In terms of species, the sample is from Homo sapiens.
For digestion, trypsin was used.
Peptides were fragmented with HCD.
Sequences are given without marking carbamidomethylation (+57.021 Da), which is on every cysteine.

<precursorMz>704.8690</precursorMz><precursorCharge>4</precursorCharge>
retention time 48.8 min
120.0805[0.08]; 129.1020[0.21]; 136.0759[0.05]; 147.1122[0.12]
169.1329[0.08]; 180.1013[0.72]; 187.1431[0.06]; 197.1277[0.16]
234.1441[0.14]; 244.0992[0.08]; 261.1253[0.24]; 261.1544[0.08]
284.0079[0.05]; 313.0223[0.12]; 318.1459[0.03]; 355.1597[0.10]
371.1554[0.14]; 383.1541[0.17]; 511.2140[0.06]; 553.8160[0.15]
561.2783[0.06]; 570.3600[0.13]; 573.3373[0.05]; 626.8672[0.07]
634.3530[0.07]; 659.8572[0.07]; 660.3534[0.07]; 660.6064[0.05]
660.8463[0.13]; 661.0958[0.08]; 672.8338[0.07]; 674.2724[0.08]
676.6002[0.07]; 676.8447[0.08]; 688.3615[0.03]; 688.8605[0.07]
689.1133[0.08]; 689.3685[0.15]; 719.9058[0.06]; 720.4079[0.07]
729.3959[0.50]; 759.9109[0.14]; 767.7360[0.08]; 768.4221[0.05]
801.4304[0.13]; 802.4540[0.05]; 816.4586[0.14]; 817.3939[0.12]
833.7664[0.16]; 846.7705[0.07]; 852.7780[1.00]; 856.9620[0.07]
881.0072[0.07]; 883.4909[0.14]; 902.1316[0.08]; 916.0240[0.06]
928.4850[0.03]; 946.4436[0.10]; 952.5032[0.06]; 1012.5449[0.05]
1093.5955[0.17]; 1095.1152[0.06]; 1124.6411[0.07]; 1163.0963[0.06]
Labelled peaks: imm. F (120.08) | y1-H2O (129.10) | y1 (147.11) | b2-CH4SO (197.13) | y2 (234.14) | b2 (261.13) | b3 (318.15) | int. GPTD (371.16) | y10++ (553.82) | y12++ (659.86) | y12++ iso1 (660.35) | parent-CH4SO++++ (688.86) | parent-CH4SO++++ iso1 (689.11) | parent-CH4SO++++ iso2 (689.37) | y20+++ (729.40) | y14++ (759.91) | y21+++ (767.74) | y22+++ (801.43) | y15++ (816.46) | y23+++ (833.77) | y24+++ (852.78) | y17++ (916.02) | y20++ (1093.60)
Plausible peptides:
- LM(ox)GPTDPEEAKLLSPDSIRAQFGISK: 0.90
Error: +1.5 ppm
Matched intensity: 52%
From protein: Thioredoxin domain-containing protein 3 (NME8, Q8N427)
Protein positions: 535-560
Protein's organism: Homo sapiens
Measured neutral mass: 2815.447 Da
Order taken from the database: L1-M2, P7-E9, A10-K11, L13-S14, P15-D16, S17-I24